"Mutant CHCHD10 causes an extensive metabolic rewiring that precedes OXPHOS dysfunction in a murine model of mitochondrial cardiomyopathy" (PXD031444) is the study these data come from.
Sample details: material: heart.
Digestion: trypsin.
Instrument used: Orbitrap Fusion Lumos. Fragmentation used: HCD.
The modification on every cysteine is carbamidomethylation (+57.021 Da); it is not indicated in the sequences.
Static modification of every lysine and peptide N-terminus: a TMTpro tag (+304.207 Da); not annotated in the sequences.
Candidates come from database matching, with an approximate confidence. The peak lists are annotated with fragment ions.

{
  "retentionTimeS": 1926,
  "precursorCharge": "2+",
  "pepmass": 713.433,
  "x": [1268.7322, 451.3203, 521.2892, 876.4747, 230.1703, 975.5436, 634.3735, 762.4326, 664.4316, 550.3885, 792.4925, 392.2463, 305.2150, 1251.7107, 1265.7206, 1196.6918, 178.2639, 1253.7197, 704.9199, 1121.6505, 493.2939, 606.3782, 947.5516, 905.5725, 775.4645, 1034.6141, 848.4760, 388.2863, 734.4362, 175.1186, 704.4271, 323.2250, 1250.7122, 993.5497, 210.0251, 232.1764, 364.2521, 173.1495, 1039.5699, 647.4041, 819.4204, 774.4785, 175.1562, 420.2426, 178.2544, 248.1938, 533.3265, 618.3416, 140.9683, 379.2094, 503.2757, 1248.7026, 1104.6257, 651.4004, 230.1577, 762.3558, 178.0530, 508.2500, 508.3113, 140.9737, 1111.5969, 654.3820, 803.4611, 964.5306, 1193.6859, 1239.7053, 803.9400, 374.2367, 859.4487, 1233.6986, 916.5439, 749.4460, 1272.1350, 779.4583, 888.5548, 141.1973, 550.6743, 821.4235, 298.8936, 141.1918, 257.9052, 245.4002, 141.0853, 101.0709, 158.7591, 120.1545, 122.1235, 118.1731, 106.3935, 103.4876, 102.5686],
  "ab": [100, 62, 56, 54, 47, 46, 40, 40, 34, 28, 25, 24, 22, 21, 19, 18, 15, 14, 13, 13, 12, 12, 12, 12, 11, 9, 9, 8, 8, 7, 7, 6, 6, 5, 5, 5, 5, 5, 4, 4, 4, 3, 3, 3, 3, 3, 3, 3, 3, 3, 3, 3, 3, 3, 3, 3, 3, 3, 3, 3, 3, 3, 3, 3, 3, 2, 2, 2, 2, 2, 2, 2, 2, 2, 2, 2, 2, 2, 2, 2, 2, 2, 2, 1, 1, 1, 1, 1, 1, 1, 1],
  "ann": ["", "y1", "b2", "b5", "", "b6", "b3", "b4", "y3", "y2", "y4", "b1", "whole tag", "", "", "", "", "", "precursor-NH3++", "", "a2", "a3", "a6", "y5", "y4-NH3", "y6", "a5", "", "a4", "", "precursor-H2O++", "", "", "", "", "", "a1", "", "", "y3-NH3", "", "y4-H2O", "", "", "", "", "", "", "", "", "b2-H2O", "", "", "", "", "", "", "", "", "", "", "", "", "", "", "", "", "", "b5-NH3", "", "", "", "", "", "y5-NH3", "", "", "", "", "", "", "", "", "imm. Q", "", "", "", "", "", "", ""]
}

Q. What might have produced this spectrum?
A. SEIQNVK
Confidence in the match: 0.99